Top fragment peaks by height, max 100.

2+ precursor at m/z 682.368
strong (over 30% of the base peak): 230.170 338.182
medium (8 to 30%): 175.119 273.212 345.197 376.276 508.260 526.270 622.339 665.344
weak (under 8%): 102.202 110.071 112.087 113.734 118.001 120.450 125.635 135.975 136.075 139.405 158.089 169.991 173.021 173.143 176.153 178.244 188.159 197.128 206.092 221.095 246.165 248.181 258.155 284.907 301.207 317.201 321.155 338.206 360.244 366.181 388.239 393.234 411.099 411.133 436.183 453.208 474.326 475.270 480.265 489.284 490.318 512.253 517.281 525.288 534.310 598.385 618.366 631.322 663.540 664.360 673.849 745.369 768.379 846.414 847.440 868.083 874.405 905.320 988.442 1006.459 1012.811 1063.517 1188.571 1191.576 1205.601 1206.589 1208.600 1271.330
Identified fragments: y1 = 376.276; y2 = 490.318; y5 = 847.440; y7 = 1063.517; b1 = 301.207; b2 = 388.239; b3 = 517.281; b4 = 631.322; b5 = 745.369; b6 = 874.405; b7 = 988.442; a1 = 273.212; a2 = 360.244; a3 = 489.284; a6 = 846.414; prec-17^2+ = 673.849; cleaved tag = 230.170
Candidate peptides: {"(+229.16)-ASENNENK(+229.16)": "moderate, 80%"}

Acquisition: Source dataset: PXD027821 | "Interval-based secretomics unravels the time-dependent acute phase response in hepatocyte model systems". Biological source: Homo sapiens. Recorded for this sample: material: secretome (cell culture supernatant). Digestion enzyme: trypsin. These spectra were measured on Q Exactive.